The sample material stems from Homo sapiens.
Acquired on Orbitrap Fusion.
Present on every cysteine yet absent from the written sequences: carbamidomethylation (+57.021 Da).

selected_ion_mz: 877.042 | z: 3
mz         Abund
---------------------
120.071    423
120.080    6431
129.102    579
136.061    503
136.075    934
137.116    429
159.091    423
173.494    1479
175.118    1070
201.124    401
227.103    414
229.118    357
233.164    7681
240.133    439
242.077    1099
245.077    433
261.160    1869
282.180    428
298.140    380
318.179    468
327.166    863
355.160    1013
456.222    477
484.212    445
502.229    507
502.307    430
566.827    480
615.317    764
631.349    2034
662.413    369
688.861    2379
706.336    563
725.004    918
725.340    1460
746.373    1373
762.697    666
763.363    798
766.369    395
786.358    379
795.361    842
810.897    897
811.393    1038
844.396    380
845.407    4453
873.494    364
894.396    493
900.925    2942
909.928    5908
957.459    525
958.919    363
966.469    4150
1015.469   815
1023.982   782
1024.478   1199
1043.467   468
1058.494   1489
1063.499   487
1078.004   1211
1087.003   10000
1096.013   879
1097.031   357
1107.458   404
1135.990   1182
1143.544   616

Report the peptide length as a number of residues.
Residues: 21.

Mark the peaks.
m/z 175.12: y1+ +R
m/z 662.41: y5+
m/z 502.31: y8++ +LVE
m/z 566.83: y9++ +E
m/z 631.35: y10++ +E
m/z 688.86: y11++ +D
m/z 746.37: y12++ +D
m/z 810.90: y13++ +E
m/z 894.40: y14++ +S[+79.9663]
m/z 958.92: y15++ +E
m/z 1015.47: y16++ +L
m/z 261.16: b2+ +FL
m/z 318.18: b3+ +G
m/z 873.49: y7-NH3+
m/z 845.41: y14-H3PO4++
m/z 909.93: y15-H3PO4++
m/z 966.47: y16-H3PO4++
m/z 1023.98: y17-H3PO4++
m/z 1135.99: y19-H3PO4++
m/z 502.23: b5-H3PO4+
m/z 615.32: b6-H3PO4+
m/z 233.16: a2+
m/z 201.12: internal-DL-CO
m/z 229.12: internal-DL
m/z 245.08: internal-ED
m/z 120.08: immonium F
m/z 811.39: y13++ M+1
m/z 1024.48: y17-H3PO4++ M+1

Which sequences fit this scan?
FLGS[+79.9663]DLES[+79.9663]EDDEELVEAFLRR
Conf.: secure
Next best: -

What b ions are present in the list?
b2 and b3.

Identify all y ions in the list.
y1, y5, y8, y9, y10, y11, y12, y13, y14, y15 and y16.

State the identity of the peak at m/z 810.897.
Peak m/z 810.897 -> y13++: the last 13 residues (EDDEELVEAFLRR), charge 2+.

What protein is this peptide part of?
Coiled-coil domain-containing protein 8 (CCDC8, Q9H0W5), residues 139 to 159.